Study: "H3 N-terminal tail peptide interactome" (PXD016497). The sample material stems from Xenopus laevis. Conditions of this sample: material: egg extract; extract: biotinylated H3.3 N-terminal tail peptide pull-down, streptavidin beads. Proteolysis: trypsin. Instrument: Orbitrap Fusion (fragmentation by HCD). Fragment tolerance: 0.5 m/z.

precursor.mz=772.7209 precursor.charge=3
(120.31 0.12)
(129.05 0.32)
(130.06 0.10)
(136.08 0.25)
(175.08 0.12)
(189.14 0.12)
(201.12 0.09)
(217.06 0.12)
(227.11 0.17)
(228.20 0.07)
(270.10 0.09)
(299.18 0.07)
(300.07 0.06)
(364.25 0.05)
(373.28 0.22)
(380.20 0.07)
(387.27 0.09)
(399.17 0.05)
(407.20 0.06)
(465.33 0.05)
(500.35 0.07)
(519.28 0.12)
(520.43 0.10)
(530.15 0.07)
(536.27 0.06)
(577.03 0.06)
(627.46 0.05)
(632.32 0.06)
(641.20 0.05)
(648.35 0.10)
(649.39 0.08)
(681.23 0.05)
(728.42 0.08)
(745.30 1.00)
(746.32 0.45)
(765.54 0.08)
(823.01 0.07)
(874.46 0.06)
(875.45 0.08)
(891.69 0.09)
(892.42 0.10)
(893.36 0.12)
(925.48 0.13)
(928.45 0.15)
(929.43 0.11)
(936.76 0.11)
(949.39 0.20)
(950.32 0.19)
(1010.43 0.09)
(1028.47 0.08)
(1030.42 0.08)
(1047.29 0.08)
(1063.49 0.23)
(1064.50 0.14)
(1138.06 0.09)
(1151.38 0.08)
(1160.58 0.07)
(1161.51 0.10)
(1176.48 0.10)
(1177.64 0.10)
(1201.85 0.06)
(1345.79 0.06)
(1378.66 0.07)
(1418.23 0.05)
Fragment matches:
y1	175.08
y5	519.28
y6	648.35
y7	745.30
y7++	373.28
y8	892.42
y9	949.39
y10	1063.49
y11	1176.48
b2	189.14
b8	928.45
b11++	627.46
y8-H2O	874.46
y8-NH3	875.45
b3-H2O	270.10
b9-NH3	1010.43
b6 or y7-NH3	728.42
imm Y	136.08
y7 isotope	746.32
Suggested sequence: TSVYNYEAVILNGFPESGLSR [firm, 99%]
Chemical formula: C104H158N26O34
Calculated monoisotopic mass: 2315.1434 Da
Mass error: -1.1 ppm
Share of listed intensity explained: 47%
Bond coverage: 10 of 20
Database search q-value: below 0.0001
Observed mass: 2315.141 Da
Order not fixed by the main ion series: T1-S2, V3-A8, V9-I10, S17-S20